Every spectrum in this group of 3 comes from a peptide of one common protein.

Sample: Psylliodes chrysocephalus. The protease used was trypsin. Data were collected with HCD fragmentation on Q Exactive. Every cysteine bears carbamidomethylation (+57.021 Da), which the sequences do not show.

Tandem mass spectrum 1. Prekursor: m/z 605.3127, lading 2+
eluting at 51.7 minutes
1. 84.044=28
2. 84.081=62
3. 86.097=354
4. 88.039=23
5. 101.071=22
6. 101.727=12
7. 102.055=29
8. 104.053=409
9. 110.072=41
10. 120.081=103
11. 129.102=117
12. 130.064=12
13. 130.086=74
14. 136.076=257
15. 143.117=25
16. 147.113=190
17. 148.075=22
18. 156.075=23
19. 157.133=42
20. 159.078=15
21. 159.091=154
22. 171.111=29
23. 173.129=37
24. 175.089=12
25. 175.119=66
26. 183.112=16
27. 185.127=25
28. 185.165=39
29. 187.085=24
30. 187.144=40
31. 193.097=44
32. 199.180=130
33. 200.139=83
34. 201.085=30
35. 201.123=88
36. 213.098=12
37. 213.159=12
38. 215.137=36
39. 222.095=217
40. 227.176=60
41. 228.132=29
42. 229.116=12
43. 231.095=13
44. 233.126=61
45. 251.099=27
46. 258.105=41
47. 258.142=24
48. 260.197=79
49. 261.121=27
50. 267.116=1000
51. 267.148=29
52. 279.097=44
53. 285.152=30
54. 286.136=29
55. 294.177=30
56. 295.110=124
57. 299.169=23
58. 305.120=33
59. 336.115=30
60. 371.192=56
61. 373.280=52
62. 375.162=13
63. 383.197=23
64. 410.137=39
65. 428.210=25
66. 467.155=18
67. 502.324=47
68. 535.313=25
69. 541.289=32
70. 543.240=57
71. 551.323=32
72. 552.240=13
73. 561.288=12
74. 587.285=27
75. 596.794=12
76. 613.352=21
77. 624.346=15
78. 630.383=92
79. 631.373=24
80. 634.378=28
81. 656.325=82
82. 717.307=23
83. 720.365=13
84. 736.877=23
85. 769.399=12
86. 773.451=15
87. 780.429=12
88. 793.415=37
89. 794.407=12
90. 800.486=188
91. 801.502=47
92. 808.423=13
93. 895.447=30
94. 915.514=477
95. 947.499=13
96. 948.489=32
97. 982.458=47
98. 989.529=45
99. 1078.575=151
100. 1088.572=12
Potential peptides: {"MYDGIQELIK": "99%"}
Interpreted peaks: 84.04 [Imm-E-H2O], 84.08 [Imm-K-NH3], 86.10 [Imm-L/I], 88.04 [Imm-D], 101.07 [Imm-Q], 102.06 [Imm-E], 104.05 [Imm-M], 129.10 [y1-H2O], 130.09 [y1-NH3], 136.08 [Imm-Y], 143.12 [int. GI-CO], 147.11 [y1], 171.11 [int. GI], 199.18 [int. LI-CO], 227.18 [int. LI], 258.11 [int. QE], 260.20 [y2], 267.12 [a2], 279.10 [int. YD], 295.11 [b2], 299.17 [int. GIQ], 371.19 [int. IQE], 373.28 [y3], 410.14 [b3], 467.16 [b4], 502.32 [y4], 596.79 [p-NH3(2+)], 613.35 [y5-NH3], 630.38 [y5], 800.49 [y7], 915.51 [y8], 1078.58 [y9]

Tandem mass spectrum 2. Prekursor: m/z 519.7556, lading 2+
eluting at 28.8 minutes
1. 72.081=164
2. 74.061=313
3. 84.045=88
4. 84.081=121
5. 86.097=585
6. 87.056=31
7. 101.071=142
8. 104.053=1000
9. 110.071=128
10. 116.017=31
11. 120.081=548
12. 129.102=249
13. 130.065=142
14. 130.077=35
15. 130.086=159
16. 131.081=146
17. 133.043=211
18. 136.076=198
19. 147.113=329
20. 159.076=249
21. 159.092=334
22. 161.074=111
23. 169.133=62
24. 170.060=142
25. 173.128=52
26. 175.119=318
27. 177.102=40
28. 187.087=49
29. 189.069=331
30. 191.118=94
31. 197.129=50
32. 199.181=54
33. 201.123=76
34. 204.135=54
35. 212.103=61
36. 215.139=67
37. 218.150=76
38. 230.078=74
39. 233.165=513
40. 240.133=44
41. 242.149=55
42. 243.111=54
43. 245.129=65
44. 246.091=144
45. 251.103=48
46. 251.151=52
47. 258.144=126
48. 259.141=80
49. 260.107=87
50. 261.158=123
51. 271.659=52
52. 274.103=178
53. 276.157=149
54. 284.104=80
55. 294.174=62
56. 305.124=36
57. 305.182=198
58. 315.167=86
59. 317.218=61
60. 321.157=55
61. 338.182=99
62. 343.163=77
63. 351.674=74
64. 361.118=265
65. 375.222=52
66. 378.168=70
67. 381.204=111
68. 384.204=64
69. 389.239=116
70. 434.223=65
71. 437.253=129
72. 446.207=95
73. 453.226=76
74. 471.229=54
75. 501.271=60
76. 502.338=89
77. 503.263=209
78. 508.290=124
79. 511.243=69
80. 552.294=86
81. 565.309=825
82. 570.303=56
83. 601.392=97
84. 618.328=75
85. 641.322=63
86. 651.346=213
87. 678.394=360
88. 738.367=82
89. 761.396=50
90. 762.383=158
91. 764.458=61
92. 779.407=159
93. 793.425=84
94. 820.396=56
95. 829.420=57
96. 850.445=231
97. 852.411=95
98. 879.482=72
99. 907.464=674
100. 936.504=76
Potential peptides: {"MGGDLGAVYR": "99%"}
Interpreted peaks: 72.08 [Imm-V], 86.10 [Imm-L/I], 104.05 [Imm-M], 136.08 [Imm-Y], 161.07 [a2], 175.12 [y1], 189.07 [b2], 230.08 [int. GGD], 242.15 [int. LGA], 246.09 [b3], 321.16 [y2-NH3], 338.18 [y2], 343.16 [int. GGDL], 361.12 [b4], 437.25 [y3], 508.29 [y4], 511.24 [p-NH3(2+)], 565.31 [y5], 678.39 [y6], 793.43 [y7], 850.45 [y8], 907.46 [y9]

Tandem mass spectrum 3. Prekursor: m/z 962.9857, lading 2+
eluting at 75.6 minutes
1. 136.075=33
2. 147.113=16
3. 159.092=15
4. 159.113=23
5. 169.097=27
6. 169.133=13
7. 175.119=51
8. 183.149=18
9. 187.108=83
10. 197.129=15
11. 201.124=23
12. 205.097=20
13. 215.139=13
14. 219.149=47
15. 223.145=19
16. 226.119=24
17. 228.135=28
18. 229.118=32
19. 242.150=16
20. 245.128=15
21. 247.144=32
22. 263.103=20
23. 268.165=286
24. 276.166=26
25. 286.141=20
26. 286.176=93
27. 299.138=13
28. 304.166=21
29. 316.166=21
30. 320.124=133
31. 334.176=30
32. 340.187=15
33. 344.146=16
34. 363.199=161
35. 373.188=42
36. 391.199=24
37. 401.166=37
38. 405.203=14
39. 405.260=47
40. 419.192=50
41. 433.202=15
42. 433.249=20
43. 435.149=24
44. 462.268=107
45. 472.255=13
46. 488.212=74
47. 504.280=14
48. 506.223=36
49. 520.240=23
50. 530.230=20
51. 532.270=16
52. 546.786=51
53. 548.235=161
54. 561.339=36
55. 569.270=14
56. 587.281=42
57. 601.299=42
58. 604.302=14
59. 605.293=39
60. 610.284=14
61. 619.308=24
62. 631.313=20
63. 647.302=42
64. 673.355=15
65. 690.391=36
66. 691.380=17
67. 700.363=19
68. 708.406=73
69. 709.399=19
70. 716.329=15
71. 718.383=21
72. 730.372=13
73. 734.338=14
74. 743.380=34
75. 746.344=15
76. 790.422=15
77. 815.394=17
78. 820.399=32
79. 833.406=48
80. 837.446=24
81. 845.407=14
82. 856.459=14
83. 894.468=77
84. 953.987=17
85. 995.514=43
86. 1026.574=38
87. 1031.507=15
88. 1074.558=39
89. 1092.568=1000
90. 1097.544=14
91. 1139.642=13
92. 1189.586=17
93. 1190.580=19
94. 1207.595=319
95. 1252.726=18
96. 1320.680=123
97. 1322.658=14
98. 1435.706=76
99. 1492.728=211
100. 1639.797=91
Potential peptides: {"VSVFGDLDPTGEFVVSTR": "99%"}
Interpreted peaks: 159.11 [a2], 169.10 [b2-H2O], 175.12 [y1], 187.11 [b2], 201.12 [int. DL-CO], 205.10 [int. FG], 219.15 [int. VF-CO], 229.12 [int. DL], 247.14 [int. VF], 268.17 [b3-H2O], 276.17 [y2], 286.14 [int. GDL], 286.18 [b3], 304.17 [int. VFG], 316.17 [int. SVF-H2O], 320.12 [int. FGD], 334.18 [int. SVF], 344.15 [int. DLD], 363.20 [y3], 391.20 [int. SVFG], 401.17 [int. GDLD], 419.19 [int. VFGD], 433.25 [b4], 462.27 [y4], 472.26 [b5-H2O], 546.79 [y10(2+)], 561.34 [y5], 587.28 [b6-H2O], 604.30 [y11(2+)], 605.29 [b6], 631.31 [int. PTGEFV], 690.39 [y6-H2O], 691.38 [y6-NH3], 700.36 [b7-H2O], 708.41 [y6], 718.38 [b7], 815.39 [b8-H2O], 820.40 [y15(2+)], 833.41 [b8], 837.45 [y7], 894.47 [y8], 953.99 [p-H2O(2+)], 995.51 [y9], 1031.51 [b10], 1074.56 [y10-H2O], 1092.57 [y10], 1189.59 [y11-H2O], 1190.58 [y11-NH3], 1207.60 [y11], 1320.68 [y12], 1435.71 [y13], 1492.73 [y14], 1639.80 [y15]

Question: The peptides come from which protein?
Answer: arginine kinase (PSYICH_LOCUS4145, A0A9P0CNS8).

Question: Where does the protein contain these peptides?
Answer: VSVFGDLDPTGEFVVSTR (107-124), MGGDLGAVYR (235-244), MYDGIQELIK (342-351).

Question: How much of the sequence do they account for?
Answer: 38 of 356 residues (11%).